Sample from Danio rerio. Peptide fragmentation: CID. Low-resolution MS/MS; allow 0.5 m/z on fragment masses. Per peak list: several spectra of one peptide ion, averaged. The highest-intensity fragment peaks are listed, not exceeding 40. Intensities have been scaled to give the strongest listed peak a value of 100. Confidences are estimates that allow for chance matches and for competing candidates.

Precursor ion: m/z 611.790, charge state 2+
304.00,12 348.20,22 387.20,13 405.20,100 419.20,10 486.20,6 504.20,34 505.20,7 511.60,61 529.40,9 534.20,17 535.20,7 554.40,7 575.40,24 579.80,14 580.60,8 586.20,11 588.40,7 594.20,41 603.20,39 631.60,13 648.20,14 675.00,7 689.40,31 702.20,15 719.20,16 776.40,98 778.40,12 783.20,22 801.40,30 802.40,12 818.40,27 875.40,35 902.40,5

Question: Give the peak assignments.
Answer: y2 = 304.00 | y3 = 405.20 | y4 = 504.20 | y5 = 575.40 | y6 = 689.40 | y7 = 776.40 | y8 = 875.40 | y9^2+ = 511.60 | b3 = 348.20 | b5 = 534.20 | b6 = 648.20 | b7 = 719.20 | b8 = 818.40 | y3-H2O = 387.20 | y4-H2O = 486.20 | b7-NH3 = 702.20 | b9-NH3 = 902.40 | a4 = 419.20 | precursor-H2O^2+ = 603.20 | y4 iso1 = 505.20 | b5 iso1 = 535.20

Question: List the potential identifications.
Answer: AEM[Oxidation]VSNAVTER (almost certain, 99%)

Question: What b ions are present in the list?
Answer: b3, b5, b6, b7 and b8.

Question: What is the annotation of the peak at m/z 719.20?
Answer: For m/z 719.20, the assignment is b7: the first 7 residues (AEMVSNA), charge 1+.